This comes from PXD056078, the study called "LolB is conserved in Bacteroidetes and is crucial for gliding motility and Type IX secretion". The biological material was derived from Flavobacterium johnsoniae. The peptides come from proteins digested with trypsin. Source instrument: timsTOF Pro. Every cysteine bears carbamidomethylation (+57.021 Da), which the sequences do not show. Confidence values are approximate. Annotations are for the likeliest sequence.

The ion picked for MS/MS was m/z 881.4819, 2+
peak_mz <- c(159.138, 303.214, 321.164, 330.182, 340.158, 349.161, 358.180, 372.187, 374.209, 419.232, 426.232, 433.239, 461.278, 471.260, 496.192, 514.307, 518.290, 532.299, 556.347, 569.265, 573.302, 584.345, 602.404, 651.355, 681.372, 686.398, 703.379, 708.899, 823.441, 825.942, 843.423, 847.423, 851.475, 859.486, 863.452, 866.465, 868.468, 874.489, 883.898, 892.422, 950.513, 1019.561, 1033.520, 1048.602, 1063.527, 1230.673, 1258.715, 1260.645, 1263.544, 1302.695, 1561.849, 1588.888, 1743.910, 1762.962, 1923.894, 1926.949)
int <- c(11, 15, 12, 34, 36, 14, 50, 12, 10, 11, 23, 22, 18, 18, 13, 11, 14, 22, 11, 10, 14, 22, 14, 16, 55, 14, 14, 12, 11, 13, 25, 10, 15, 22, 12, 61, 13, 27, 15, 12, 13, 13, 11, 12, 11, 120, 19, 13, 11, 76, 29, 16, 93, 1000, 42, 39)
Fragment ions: b(3)-H2O+ (330.182); y(8)-NH3++ (433.239); b(4)+ (461.278); b(5)-H2O+ (514.307); y(5)+ (573.302); y(12)++ (651.355); y(15)-NH3++ (823.441); b(8)-NH3+ (863.452); y(9)+ (1019.561); y(11)+ (1230.673); y(14)+ (1561.849)
Putative peptide: VTFLAPNHPVLNTPNK
Confidence: 0.90
Chemical formula: C81H128N22O22 | Share of listed intensity explained: 13% | Bonds covered: 5 of 15 | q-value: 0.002 | Precursor neutral mass: 1760.949 Da